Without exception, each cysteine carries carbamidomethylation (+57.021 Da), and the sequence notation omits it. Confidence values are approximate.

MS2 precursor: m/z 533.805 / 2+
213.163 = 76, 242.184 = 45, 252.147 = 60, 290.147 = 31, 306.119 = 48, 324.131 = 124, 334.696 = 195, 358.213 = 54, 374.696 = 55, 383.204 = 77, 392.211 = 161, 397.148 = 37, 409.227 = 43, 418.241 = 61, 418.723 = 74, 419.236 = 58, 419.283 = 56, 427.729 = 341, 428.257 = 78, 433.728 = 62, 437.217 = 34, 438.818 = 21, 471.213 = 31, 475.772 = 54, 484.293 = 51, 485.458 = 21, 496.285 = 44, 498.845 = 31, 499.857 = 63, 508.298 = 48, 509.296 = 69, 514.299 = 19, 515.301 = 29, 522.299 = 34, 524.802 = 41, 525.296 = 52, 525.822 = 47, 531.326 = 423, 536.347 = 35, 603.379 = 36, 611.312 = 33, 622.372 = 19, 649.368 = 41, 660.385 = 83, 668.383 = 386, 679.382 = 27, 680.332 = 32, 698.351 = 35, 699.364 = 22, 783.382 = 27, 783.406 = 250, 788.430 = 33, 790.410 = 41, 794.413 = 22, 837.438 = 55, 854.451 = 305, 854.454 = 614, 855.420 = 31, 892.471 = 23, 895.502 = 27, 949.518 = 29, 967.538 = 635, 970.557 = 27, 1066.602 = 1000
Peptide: VLADHLKDR
Estimated confidence: confident, 99%
Competing matches: none
Mods: none
Monoisotopic mass: 1065.5931 Da
Taxon: Brucella abortus
Order not fixed by the main ion series: D8-R9
Fragment assignments:
* 213.163 = b2
* 290.147 = y2
* 324.131 = internal ADH
* 334.696 = y5^2
* 383.204 = y6-H2O^2
* 392.211 = y6^2
* 418.241 = y3
* 418.723 = y7-H2O^2
* 427.729 = y7^2
* 437.217 = internal LADH
* 514.299 = y4-NH3
* 524.802 = p-H2O^2
* 525.296 = p-NH3^2
* 531.326 = y4
* 649.368 = b6
* 668.383 = y5
* 783.406 = y6
* 854.451 = y7
* 949.518 = y8-H2O
* 967.538 = y8
* 1066.602 = p

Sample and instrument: Species sampled: Brucella abortus. Proteolysis: trypsin. Spectra were acquired on timsTOF Pro.